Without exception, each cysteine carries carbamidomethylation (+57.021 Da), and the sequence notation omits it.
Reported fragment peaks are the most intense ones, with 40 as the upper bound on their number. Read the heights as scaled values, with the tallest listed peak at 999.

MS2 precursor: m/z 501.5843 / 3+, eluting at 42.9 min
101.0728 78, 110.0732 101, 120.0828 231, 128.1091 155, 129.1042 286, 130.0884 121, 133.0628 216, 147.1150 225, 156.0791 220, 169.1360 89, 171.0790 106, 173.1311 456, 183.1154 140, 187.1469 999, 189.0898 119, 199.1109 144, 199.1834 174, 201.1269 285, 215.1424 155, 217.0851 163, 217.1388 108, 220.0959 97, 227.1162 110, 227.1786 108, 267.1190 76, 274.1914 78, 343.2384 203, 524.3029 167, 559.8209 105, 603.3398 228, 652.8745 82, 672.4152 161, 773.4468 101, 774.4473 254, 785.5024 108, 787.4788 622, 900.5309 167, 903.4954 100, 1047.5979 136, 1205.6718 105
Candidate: no confident match
Measured neutral mass: 1501.731 Da

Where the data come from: The sample: material: bacterial cells; medium: meat simulation medium; time: exponential growth phase. Enzyme used for proteolysis: trypsin. The spectra come from Q Exactive HF-X, and fragmentation was by HCD.